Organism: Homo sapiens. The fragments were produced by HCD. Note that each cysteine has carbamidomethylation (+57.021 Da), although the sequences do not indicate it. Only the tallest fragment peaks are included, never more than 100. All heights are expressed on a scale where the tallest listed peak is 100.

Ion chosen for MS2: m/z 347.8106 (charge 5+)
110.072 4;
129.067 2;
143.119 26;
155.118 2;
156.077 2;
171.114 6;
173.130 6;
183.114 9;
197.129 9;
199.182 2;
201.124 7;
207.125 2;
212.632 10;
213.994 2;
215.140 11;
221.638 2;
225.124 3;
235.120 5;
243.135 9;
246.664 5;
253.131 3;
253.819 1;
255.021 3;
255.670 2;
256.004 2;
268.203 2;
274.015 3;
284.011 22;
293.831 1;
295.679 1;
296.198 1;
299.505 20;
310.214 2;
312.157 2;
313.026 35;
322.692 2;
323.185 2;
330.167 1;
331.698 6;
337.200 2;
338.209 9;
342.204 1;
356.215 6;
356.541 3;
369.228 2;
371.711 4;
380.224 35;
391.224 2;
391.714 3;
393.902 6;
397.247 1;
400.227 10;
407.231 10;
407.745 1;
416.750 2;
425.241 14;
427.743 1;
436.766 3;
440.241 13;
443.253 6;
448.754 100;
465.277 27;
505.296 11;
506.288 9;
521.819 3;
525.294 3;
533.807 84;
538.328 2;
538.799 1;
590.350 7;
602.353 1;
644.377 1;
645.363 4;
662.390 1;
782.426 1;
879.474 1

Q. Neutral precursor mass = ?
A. First m/z − 1.00728, then × 5: 1734.017 Da.

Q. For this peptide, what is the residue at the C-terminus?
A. H, histidine.

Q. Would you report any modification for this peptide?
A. No reportable modification.

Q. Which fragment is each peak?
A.
y7++: 448.754
y9++: 533.807
int LG-CO: 143.119
y7+++: 299.505
b4-H2O: 425.241
y7-NH3++: 440.241
a2: 215.140
y8++: 505.296
y6++: 400.227
b3-H2O: 338.209
b2: 243.135
y4: 506.288
int LS-H2O: 183.114
y10++: 590.350
int LS: 201.124
int LS-CO: 173.130
y5++: 331.698
int LG: 171.114
y10+++: 393.902
b4: 443.253
y2-H2O: 235.120
imm H: 110.072
y5-NH3: 645.363
y6-NH3++: 391.714
y2: 253.131
y9-NH3++: 525.294
b2-H2O: 225.124
y5-NH3++: 323.185
y3-H2O: 391.224
b5-H2O: 538.328
y8+++: 337.200
y1: 156.077
y7-NH3: 879.474
int PHRPR: 644.377
y5: 662.390
y6-NH3: 782.426

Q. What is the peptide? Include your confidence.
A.
1. EILSILGLPHRPRPH: 99%

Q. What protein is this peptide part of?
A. Bone morphogenetic protein 7 (BMP7, P18075), residues 57 to 71.

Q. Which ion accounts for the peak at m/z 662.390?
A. The ion y5 gives the peak at m/z 662.390; it corresponds to the last 5 residues (RPRPH), charge 1+.

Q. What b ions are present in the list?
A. b2 and b4.